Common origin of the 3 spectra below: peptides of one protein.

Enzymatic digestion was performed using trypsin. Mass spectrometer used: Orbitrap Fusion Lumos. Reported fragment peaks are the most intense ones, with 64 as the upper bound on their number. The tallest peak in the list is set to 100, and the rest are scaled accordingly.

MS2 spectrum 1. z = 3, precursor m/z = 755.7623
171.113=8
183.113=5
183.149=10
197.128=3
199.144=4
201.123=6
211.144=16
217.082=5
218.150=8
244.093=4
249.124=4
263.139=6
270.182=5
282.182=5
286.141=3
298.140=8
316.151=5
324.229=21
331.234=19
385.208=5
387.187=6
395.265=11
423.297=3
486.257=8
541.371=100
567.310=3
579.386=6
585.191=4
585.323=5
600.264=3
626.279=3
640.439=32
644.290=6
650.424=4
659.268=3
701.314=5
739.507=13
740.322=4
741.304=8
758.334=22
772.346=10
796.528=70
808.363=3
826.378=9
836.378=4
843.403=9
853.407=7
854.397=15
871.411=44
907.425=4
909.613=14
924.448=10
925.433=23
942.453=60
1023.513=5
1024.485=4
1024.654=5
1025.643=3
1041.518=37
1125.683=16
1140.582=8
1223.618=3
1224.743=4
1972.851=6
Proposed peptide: VATDQENLAVVTDLGVVPILAK
Match confidence: firm, 99%
Peak labels:
  171.113 b2
  183.149 internal PI-CO
  197.128 internal VP
  199.144 internal VV
  201.123 y2-NH3
  211.144 internal PI
  217.082 internal TD
  218.150 y2
  244.093 internal DQ
  270.182 internal AVV
  286.141 internal DLG
  298.140 internal VTD-H2O
  316.151 internal VTD
  324.229 internal PIL
  331.234 y3
  385.208 internal DLGV
  387.187 b4
  395.265 internal PILA
  423.297 internal VPIL
  541.371 y5
  626.279 b6-H2O
  640.439 y6
  644.290 b6
  739.507 y7
  740.322 b7-H2O
  741.304 b7-NH3
  758.334 b7
  796.528 y8
  853.407 b8-H2O
  854.397 b8-NH3
  871.411 b8
  909.613 y9
  924.448 b9-H2O
  925.433 b9-NH3
  942.453 b9
  1023.513 b10-H2O
  1024.485 b10-NH3
  1041.518 b10
  1125.683 y11
  1140.582 b11
  1223.618 b12-H2O

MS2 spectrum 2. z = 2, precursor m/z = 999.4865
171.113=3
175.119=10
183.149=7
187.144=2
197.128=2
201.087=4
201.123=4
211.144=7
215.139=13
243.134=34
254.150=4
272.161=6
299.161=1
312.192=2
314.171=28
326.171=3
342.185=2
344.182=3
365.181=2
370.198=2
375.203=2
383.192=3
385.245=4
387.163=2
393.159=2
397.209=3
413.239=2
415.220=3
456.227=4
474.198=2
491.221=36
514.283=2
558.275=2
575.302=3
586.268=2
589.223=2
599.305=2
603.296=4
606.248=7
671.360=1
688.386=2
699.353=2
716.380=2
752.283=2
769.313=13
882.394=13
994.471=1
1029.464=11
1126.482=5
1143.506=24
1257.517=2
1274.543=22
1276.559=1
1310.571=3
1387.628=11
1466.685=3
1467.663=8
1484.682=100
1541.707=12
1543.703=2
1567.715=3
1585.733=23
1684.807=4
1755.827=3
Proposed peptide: LEAVTPLMNFLYDSNDR
Match confidence: firm, 99%
Peak labels:
  171.113 internal AV
  175.119 y1
  183.149 internal PL-CO
  201.087 internal EA
  201.123 internal VT
  211.144 internal PL
  215.139 a2
  243.134 b2
  254.150 internal AVT-H2O
  272.161 internal AVT
  312.192 internal TPL
  314.171 b3
  342.185 internal PLM
  375.203 internal NFL
  385.245 a4
  387.163 y3-NH3
  393.159 internal MNF
  413.239 b4
  456.227 internal PLMN
  474.198 y4-NH3
  491.221 y4
  514.283 b5
  589.223 y5-NH3
  603.296 internal PLMNF
  606.248 y5
  716.380 internal PLMNFL
  752.283 y6-NH3
  769.313 y6
  882.394 y7
  1029.464 y8
  1126.482 y9-NH3
  1143.506 y9
  1257.517 y10-NH3
  1274.543 y10
  1387.628 y11
  1466.685 y12-H2O
  1467.663 y12-NH3
  1484.682 y12
  1567.715 y13-H2O
  1585.733 y13
  1684.807 y14
  1755.827 y15

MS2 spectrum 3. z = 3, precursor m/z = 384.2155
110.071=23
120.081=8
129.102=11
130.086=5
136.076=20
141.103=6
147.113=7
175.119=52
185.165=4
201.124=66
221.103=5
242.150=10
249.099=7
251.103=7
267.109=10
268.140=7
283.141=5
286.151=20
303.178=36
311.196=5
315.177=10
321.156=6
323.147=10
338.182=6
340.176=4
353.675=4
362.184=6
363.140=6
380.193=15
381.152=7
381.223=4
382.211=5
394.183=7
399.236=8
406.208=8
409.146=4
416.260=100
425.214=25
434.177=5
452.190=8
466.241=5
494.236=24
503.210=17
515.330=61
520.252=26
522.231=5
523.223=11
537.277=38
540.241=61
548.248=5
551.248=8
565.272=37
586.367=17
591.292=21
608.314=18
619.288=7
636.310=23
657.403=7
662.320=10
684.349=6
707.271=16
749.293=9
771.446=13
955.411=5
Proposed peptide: LEHNAAVLQR
Match confidence: firm, 99%
Peak labels:
  110.071 Imm-H
  175.119 y1
  242.150 internal LQ
  249.099 internal EH-H2O
  267.109 internal EH
  283.141 b5²⁺
  286.151 y2-NH3
  303.178 y2
  323.147 internal HNA
  362.184 b3-H2O
  363.140 internal EHN-H2O
  380.193 b3
  381.152 internal EHN
  394.183 internal HNAA
  399.236 y3-NH3
  416.260 y3
  452.190 internal EHNA
  466.241 a4
  494.236 b4
  515.330 y4
  537.277 a5
  548.248 b5-NH3
  565.272 b5
  586.367 y5
  608.314 a6
  619.288 b6-NH3
  636.310 b6
  657.403 y6
  771.446 y7

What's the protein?
Armadillo repeat-containing domain-containing protein (g.29962, A0A1B6G3K0, Cuerna arida).

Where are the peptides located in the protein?
LEHNAAVLQR (225-234), VATDQENLAVVTDLGVVPILAK (347-368), LEAVTPLMNFLYDSNDR (402-418).

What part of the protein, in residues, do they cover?
10% of the protein: 49 of 488 residues.